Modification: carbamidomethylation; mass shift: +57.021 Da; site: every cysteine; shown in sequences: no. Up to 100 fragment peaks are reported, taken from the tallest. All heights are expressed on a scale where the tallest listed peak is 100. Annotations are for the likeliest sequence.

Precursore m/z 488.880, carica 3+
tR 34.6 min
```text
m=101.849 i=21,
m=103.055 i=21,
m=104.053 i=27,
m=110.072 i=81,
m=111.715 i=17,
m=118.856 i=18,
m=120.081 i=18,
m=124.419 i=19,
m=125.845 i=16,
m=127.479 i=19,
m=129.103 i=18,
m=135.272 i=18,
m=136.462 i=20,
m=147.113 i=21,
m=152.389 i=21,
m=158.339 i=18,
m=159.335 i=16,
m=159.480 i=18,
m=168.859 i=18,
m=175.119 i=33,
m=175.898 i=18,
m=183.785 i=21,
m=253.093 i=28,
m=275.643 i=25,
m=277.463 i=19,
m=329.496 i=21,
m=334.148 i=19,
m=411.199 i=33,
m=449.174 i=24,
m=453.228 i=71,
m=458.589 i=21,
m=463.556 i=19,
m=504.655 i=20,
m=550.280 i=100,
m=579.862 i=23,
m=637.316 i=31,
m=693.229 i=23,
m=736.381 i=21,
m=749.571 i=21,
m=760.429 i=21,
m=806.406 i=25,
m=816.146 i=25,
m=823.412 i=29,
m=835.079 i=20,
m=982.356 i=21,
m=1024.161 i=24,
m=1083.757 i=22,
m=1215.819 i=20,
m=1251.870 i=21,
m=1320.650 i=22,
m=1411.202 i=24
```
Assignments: 175.119: y1 +R, 453.228: y3 +FM, 550.280: y4 +P, 275.643: y4++, 637.316: y5 +S, 736.381: y6 +V, 823.412: y7 +S, 449.174: b8-H2O++, 411.199: int. HSVS, 104.053: imm(M), 110.072: imm(H), 120.081: imm(F)
Candidate: EEMDHSVSPFMR, 0.99
PTMs: none
Calculated monoisotopic mass: 1463.6173 Da
Explained intensity: 38%
Backbone bonds with an ion: 6 of 11
Taxon: Mus musculus
Observed mass: 1463.618 Da

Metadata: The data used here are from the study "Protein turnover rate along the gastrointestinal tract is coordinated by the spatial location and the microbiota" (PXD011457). The sample material stems from Mus musculus. Sample details: fraction: SAX fraction pH 3. The proteins had been digested by trypsin. Fragmentation by HCD.